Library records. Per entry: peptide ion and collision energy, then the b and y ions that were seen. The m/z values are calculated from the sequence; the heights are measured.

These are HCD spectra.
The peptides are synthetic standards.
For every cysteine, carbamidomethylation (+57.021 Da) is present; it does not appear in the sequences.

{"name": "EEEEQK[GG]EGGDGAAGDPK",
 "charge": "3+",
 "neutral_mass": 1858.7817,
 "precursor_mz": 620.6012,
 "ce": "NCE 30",
 "peaks": [[147.113,3,"y1"],[244.166,100,"y2"],[259.092,21,"b2"],[388.135,4,"b3"],[416.214,12,"y4"],[487.251,30,"y5"],[558.288,8,"y6"],[608.284,13,"y12^2+"],[615.310,19,"y7"],[672.313,4,"y13^2+"],[787.358,12,"y9"],[801.356,6,"y15^2+"],[844.380,34,"y10"],[973.422,13,"y11"]]}

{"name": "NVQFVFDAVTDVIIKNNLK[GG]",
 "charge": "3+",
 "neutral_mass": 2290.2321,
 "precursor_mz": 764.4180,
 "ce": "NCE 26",
 "peaks": [[214.119,49,"b2"],[261.156,48,"y1"],[342.177,46,"b3"],[374.240,12,"y2"],[489.246,25,"b4"],[602.326,13,"y4"],[636.370,10,"y10^2+"],[730.421,42,"y5"],[778.936,20,"y13^2+"],[843.505,35,"y6"],[852.470,56,"y14^2+"],[902.004,50,"y15^2+"],[956.589,39,"y7"],[975.538,84,"y16^2+"],[1039.568,100,"y17^2+"],[1170.684,15,"y9"],[1271.732,27,"y10"]]}

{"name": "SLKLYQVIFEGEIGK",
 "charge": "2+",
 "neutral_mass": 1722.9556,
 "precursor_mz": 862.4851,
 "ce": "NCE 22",
 "peaks": [[147.113,4,"y1"],[201.123,2,"b2"],[204.134,37,"y2"],[317.218,31,"y3"],[329.218,23,"b3"],[442.302,72,"b4"],[446.261,4,"y4"],[503.282,33,"y5"],[605.366,51,"b5"],[632.325,23,"y6"],[704.380,18,"b12^2+"],[733.424,31,"b6"],[762.427,100,"y13^2+"],[779.393,60,"y7"],[789.432,3,"b14^2+"],[832.493,50,"b7"],[892.477,69,"y8"],[945.577,45,"b8"],[991.546,42,"y9"],[1092.645,14,"b9"],[1119.604,55,"y10"],[1221.688,26,"b10"],[1278.709,4,"b11"],[1282.668,63,"y11"],[1395.752,40,"y12"],[1407.752,16,"b12"],[1520.836,10,"b13"]]}

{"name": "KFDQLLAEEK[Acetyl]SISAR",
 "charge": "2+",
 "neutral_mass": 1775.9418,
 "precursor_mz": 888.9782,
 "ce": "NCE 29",
 "peaks": [[175.119,14,"y1"],[246.156,2,"y2"],[276.171,13,"b2"],[333.188,19,"y3"],[391.198,26,"b3"],[446.272,7,"y4"],[519.256,3,"b4"],[533.304,13,"y5"],[632.340,19,"b5"],[703.410,18,"y6"],[745.424,23,"b6"],[816.461,15,"b7"],[832.452,27,"y7"],[945.504,3,"b8"],[961.495,44,"y8"],[1032.532,100,"y9"],[1145.616,82,"y10"],[1258.700,37,"y11"],[1386.759,21,"y12"],[1501.786,25,"y13"],[1648.854,11,"y14"]]}

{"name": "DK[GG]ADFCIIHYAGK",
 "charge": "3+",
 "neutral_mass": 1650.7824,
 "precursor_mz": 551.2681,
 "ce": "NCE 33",
 "peaks": [[147.113,15,"y1"],[204.134,37,"y2"],[275.171,23,"y3"],[288.150,18,"y5^2+"],[344.692,9,"y6^2+"],[358.172,16,"b2"],[429.209,11,"b3"],[438.235,48,"y4"],[481.250,26,"y8^2+"],[544.236,9,"b4"],[554.784,50,"y9^2+"],[575.294,80,"y5"],[612.298,37,"y10^2+"],[647.816,100,"y11^2+"],[688.378,73,"y6"],[691.305,12,"b5"],[801.462,48,"y7"],[851.335,12,"b6"],[961.492,35,"y8"],[964.419,10,"b7"],[1108.561,6,"y9"]]}

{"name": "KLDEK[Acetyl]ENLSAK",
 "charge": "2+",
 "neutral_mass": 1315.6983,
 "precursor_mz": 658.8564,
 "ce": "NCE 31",
 "peaks": [[147.113,38,"y1"],[218.150,36,"y2"],[242.186,17,"b2"],[305.182,42,"y3"],[357.213,20,"b3"],[393.206,1,"b6^2+"],[418.266,12,"y4"],[450.227,9,"b7^2+"],[486.256,8,"b4"],[506.769,11,"b8^2+"],[532.309,22,"y5"],[538.267,1,"y9^2+"],[550.285,7,"b9^2+"],[585.804,1,"b10^2+"],[594.809,4,"y10^2+"],[656.361,13,"b5"],[661.352,24,"y6"],[785.404,13,"b6"],[831.457,29,"y7"],[899.447,22,"b7"],[960.500,32,"y8"],[1012.531,18,"b8"],[1075.527,100,"y9"],[1099.563,14,"b9"],[1170.600,18,"b10"],[1188.611,62,"y10"]]}

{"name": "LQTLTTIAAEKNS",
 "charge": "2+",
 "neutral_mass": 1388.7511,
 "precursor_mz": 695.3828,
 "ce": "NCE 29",
 "peaks": [[242.150,100,"b2"],[343.198,53,"b3"],[456.282,7,"b4"],[557.329,8,"b5"],[833.436,28,"y8"],[934.484,43,"y9"],[1047.568,14,"y10"],[1148.616,50,"y11"]]}

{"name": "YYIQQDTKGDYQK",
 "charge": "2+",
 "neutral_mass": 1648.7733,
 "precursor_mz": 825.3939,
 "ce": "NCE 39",
 "peaks": [[147.113,15,"y1"],[275.171,9,"y2"],[327.134,100,"b2"],[438.235,20,"y3"],[440.218,7,"b3"],[553.262,7,"y4"],[568.277,2,"b4"],[610.283,35,"y5"],[738.378,13,"y6"],[839.426,22,"y7"],[954.453,15,"y8"],[1082.511,7,"y9"],[1210.570,4,"y10"],[1323.654,4,"y11"]]}

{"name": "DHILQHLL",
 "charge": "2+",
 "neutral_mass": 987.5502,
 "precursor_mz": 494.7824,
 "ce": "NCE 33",
 "peaks": [[132.102,100,"y1"],[240.134,8,"b4^2+"],[245.186,80,"y2"],[253.093,96,"b2"],[366.177,54,"b3"],[372.693,95,"b6^2+"],[382.245,71,"y3"],[429.235,33,"b7^2+"],[437.269,16,"y7^2+"],[479.261,27,"b4"],[510.303,12,"y4"],[607.320,73,"b5"],[623.388,37,"y5"],[736.472,35,"y6"],[744.379,67,"b6"],[857.463,14,"b7"]]}

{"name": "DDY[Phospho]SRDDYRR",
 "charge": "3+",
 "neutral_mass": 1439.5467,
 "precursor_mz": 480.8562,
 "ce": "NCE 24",
 "peaks": [[175.119,2,"y1"],[231.061,1,"b2"],[247.645,100,"y3^2+"],[305.159,14,"y4^2+"],[474.091,1,"b3"],[484.239,4,"y7^2+"],[605.754,6,"y8^2+"],[633.725,2,"b9^2+"],[663.267,1,"y9^2+"],[717.224,3,"b5"],[832.251,7,"b6"],[947.278,37,"b7"]]}